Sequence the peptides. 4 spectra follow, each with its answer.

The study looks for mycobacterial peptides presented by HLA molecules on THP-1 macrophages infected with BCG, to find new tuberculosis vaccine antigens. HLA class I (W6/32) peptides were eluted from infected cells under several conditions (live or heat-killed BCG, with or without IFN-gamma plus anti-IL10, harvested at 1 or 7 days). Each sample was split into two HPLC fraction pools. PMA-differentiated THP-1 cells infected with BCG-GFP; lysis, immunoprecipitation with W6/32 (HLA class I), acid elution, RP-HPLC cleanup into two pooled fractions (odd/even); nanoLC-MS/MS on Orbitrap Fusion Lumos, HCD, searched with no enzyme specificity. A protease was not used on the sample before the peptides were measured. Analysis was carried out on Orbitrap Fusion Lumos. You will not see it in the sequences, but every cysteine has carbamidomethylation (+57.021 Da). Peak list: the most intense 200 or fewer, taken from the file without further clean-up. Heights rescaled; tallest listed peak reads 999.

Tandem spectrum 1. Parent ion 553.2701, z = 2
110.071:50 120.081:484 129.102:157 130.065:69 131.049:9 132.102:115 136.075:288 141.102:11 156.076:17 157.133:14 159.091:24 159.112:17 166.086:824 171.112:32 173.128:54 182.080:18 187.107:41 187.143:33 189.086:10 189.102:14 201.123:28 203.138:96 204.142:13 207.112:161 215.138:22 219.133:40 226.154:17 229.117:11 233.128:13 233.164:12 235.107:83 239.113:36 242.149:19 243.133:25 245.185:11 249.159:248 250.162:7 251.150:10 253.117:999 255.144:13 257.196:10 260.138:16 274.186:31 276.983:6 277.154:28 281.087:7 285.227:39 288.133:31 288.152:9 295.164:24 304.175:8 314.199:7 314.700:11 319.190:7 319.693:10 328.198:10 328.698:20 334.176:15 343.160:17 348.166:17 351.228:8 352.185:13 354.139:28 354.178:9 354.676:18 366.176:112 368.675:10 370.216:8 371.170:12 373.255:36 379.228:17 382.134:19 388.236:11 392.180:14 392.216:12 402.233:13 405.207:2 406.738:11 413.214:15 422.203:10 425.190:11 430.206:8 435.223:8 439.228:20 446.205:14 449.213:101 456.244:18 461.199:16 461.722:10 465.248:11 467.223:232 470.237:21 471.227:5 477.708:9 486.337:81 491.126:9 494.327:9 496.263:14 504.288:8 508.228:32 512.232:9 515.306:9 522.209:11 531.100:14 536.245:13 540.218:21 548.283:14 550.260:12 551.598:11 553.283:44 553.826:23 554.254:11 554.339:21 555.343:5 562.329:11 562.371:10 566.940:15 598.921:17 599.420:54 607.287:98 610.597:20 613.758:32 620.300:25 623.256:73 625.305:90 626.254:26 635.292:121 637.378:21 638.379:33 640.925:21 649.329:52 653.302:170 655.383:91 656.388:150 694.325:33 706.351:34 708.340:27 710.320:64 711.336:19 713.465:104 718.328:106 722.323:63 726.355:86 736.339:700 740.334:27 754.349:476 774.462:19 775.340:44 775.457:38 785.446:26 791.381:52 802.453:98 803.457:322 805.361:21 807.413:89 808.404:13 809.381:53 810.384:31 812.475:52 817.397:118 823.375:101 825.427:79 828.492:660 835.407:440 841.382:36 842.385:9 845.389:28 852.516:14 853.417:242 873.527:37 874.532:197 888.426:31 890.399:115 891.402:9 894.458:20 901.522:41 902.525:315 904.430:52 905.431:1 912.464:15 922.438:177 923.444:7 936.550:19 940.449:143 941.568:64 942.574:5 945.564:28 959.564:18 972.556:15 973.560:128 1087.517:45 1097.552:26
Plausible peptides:
* LDHTWTVSF (99%)
Modifications: none; Matched intensity: 47%; Backbone bonds with an ion: 7 of 8; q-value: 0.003; Order not fixed by the main ion series: L1-D2
Assigned peaks: 166.086 (y1+ +F), 253.117 (y2+ +S), 352.185 (y3+ +V), 229.117 (b2+ +LD), 366.176 (b3+ +H), 467.223 (b4+ +T), 653.302 (b5+ +W), 754.349 (b6+ +T), 853.417 (b7+ +V), 940.449 (b8+ +S), 235.107 (y2-H2O+), 334.176 (y3-H2O+), 435.223 (y4-H2O+), 430.206 (y7-H2O++), 348.166 (b3-H2O+), 449.213 (b4-H2O+), 635.292 (b5-H2O+), 736.339 (b6-H2O+), 368.675 (b6-H2O++), 835.407 (b7-H2O+), 922.438 (b8-H2O+), 461.722 (b8-H2O++), 201.123 (a2+), 439.228 (a4+), 625.305 (a5+), 726.355 (a6+), 825.427 (a7+), 159.112 (internal VS-CO), 187.107 (internal VS), 239.113 (internal HT), 260.138 (internal TW-CO), 288.133 (internal TW), 288.152 (internal TVS), 354.139 (internal DHT), 425.190 (internal HTW), 540.218 (internal DHTW), 110.071 (imm. H), 120.081 (imm. F), 159.091 (imm. W), 923.444 (b8-H2O+ isotope)

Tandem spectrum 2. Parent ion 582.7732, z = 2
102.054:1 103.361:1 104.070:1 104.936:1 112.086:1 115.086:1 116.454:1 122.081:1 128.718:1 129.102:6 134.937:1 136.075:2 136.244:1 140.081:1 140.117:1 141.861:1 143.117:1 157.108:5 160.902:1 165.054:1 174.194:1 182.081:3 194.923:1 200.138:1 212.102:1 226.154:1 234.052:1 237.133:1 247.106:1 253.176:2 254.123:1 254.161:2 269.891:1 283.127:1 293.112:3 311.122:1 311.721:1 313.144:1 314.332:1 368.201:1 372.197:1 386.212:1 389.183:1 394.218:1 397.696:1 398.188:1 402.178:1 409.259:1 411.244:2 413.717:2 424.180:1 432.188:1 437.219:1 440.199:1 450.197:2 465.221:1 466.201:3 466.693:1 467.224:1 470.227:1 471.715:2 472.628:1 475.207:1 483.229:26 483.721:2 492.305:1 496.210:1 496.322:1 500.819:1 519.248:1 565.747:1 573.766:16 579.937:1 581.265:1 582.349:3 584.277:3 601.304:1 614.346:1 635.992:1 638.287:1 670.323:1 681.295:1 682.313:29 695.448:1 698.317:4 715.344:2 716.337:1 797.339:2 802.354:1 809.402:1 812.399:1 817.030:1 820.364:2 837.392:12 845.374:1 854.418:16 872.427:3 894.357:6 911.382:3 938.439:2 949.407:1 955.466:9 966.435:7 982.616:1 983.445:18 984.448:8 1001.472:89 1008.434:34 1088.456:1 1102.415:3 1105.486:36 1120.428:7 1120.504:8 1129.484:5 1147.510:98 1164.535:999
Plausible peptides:
* RPNDTNREY (90%)
Modifications: none; Matched intensity: 77%; Backbone bonds with an ion: 7 of 8; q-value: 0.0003; Order not fixed by the main ion series: T5-N6
Assigned peaks: 182.081 (y1+ +Y), 311.122 (y2+ +E), 467.224 (y3+ +R), 682.313 (y5+ +TN), 797.339 (y6+ +D), 911.382 (y7+ +N), 1008.434 (y8+ +P), 254.161 (b2+ +RP), 368.201 (b3+ +N), 483.229 (b4+ +D), 698.317 (b6+ +TN), 854.418 (b7+ +R), 293.112 (y2-H2O+), 450.197 (y3-NH3+), 894.357 (y7-NH3+), 496.210 (y8-NH3++), 237.133 (b2-NH3+), 465.221 (b4-H2O+), 466.201 (b4-NH3+), 681.295 (b6-NH3+), 837.392 (b7-NH3+), 966.435 (b8-NH3+), 483.721 (b8-NH3++), 670.323 (a6+), 573.766 (parent-H2O++), 1164.535 (parent+), 102.054 (imm. E), 112.086 (imm. R-NH3), 136.075 (imm. Y)

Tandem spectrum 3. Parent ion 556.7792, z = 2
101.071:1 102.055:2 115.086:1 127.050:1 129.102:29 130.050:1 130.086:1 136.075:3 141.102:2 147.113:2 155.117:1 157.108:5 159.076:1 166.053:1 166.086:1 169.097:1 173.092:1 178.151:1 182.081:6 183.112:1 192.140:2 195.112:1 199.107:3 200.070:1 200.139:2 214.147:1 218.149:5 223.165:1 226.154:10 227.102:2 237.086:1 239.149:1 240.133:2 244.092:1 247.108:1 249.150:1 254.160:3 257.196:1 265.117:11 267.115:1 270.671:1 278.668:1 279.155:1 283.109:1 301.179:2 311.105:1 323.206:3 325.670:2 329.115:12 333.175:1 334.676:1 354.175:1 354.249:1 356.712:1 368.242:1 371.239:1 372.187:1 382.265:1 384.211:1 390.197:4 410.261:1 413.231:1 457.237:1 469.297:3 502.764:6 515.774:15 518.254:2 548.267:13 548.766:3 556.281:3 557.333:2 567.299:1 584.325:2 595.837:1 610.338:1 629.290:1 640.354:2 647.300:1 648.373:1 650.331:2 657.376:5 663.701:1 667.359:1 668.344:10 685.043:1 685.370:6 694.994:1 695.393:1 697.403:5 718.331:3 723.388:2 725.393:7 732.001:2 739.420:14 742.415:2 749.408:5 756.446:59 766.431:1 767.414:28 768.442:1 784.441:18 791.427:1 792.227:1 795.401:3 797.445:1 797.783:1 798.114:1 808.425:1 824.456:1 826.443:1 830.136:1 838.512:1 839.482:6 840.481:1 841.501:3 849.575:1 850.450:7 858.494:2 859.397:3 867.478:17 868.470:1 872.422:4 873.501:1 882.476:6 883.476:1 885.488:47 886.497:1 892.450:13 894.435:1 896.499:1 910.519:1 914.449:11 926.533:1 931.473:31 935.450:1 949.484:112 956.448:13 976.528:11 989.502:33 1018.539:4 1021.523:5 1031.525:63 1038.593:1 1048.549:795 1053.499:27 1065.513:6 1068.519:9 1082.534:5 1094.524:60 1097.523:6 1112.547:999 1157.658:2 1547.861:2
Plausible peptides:
* RPRSSTVM(ox)Y (90%)
Modifications: oxidation on M8; Matched intensity: 47%; Backbone bonds with an ion: 8 of 8; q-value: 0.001; Order not fixed by the main ion series: none
Assigned peaks: 182.081 (y1+ +Y), 329.115 (y2+ +M(ox)), 859.397 (y7+), 956.448 (y8+ +P), 254.160 (b2+ +RP), 410.261 (b3+ +R), 249.150 (b4++ +S), 584.325 (b5+ +S), 685.370 (b6+ +T), 784.441 (b7+ +V), 931.473 (b8+ +M(ox)), 265.117 (y2-CH4SO+), 311.105 (y2-H2O+), 795.401 (y7-CH4SO+), 892.450 (y8-CH4SO+), 567.299 (b5-NH3+), 667.359 (b6-H2O+), 668.344 (b6-NH3+), 334.676 (b6-NH3++), 766.431 (b7-H2O+), 767.414 (b7-NH3+), 384.211 (b7-NH3++), 867.478 (b8-CH4SO+), 914.449 (b8-NH3+), 457.237 (b8-H2O++), 382.265 (a3+), 657.376 (a6+), 756.446 (a7+), 548.267 (parent-NH3++), 1112.547 (parent+), 136.075 (imm. Y), 548.766 (parent-NH3++ isotope)

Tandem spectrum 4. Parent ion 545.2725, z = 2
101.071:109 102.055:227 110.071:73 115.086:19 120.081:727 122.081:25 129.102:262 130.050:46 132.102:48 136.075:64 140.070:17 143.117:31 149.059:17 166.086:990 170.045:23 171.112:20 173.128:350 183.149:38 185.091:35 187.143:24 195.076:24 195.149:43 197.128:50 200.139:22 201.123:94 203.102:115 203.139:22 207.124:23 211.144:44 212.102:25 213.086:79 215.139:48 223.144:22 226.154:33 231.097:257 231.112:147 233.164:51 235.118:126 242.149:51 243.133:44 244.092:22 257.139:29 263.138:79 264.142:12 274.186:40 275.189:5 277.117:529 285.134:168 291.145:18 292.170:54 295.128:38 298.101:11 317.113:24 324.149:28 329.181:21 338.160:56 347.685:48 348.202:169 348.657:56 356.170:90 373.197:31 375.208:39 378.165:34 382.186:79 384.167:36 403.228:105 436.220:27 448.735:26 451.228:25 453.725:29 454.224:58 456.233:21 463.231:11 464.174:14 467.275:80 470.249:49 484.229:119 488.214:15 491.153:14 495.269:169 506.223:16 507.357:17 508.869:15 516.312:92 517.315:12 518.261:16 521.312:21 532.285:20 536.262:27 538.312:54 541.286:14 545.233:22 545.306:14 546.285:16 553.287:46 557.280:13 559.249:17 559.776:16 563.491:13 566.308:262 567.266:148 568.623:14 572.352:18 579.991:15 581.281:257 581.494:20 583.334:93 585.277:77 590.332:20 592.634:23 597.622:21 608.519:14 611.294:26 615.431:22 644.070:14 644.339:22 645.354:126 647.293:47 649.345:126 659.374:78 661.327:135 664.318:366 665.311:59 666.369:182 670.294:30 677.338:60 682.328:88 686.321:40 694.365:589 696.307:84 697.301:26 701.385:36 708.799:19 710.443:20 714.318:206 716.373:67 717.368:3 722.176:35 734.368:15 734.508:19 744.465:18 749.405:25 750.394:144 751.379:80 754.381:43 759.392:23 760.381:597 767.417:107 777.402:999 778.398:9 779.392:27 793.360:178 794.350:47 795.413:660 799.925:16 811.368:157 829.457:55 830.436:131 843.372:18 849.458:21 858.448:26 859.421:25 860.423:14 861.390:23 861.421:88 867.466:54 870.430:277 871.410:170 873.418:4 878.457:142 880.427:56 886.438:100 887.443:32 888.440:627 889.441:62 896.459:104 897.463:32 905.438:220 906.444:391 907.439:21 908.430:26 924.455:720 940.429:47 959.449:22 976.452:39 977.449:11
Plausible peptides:
* LPHFAQTEF (99%)
Modifications: none; Matched intensity: 51%; Backbone bonds with an ion: 8 of 8; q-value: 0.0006; Order not fixed by the main ion series: none
Assigned peaks: 166.086 (y1+ +F), 295.128 (y2+ +E), 976.452 (y8+), 211.144 (b2+ +LP), 348.202 (b3+ +H), 495.269 (b4+ +F), 566.308 (b5+ +A), 694.365 (b6+ +Q), 347.685 (b6++), 795.413 (b7+ +T), 924.455 (b8+ +E), 277.117 (y2-H2O+), 378.165 (y3-H2O+), 506.223 (y4-H2O+), 861.390 (y7-H2O+), 677.338 (b6-NH3+), 777.402 (b7-H2O+), 906.444 (b8-H2O+), 453.725 (b8-H2O++), 183.149 (a2+), 467.275 (a4+), 538.312 (a5+), 666.369 (a6+), 767.417 (a7+), 896.459 (a8+), 536.262 (parent-H2O++), 203.102 (internal TE-CO), 207.124 (internal PH-CO), 213.086 (internal TE-H2O), 231.097 (internal TE), 235.118 (internal PH), 257.139 (internal HF-CO), 285.134 (internal HF), 356.170 (internal HFA), 382.186 (internal PHF), 484.229 (internal HFAQ), 581.281 (internal PHFAQ), 682.328 (internal PHFAQT), 101.071 (imm. Q), 102.055 (imm. E), 110.071 (imm. H), 120.081 (imm. F), 897.463 (a8+ isotope), 977.449 (y8+ isotope)